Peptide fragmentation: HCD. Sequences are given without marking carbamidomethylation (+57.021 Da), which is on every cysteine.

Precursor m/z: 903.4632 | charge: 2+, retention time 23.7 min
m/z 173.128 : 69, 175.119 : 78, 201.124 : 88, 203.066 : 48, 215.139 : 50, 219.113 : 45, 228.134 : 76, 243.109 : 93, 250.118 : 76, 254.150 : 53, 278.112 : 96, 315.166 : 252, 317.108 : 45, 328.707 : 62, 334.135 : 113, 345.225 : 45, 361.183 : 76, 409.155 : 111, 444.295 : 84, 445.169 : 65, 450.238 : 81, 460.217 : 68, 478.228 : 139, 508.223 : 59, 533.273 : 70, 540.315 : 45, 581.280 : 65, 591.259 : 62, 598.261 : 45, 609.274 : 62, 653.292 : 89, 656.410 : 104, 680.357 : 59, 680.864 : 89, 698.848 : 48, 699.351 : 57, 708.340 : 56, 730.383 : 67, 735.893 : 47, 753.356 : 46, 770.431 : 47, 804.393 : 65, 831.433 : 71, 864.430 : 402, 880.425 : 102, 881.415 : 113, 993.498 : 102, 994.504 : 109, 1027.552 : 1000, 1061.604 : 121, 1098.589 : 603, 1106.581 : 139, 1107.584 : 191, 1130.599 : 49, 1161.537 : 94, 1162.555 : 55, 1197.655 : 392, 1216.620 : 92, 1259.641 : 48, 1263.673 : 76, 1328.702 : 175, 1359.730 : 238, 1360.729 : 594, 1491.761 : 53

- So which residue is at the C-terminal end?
  Arginine (R)

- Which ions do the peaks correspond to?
  175.119 -> y1, 345.225 -> y3, 444.295 -> y4, 730.383 -> y7, 831.433 -> y8, 1027.552 -> y10, 1098.589 -> y11, 1197.655 -> y12, 1328.702 -> y13, 1491.761 -> y14, 201.124 -> b2, 315.166 -> b3, 478.228 -> b4, 609.274 -> b5, 708.340 -> b6, 460.217 -> b4-H2O, 591.259 -> b5-H2O, 173.128 -> a2, 450.238 -> a4, 581.280 -> a5, 228.134 -> int(IN), 250.118 -> int(NY-CO), 278.112 -> int(NY), 409.155 -> int(NYM), 508.223 -> int(NYMV)

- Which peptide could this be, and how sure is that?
  1) SINYMVAPVTGNDVGIR: high
Apparently also in the isolation window: SDNQPGVLIQVYEGER (2+), giving 203.066 -> b2, 317.108 -> b3, 361.183 -> y3, 445.169 -> b4, 653.292 -> y5, 993.498 -> y8, 1106.581 -> y9, 1359.730 -> y12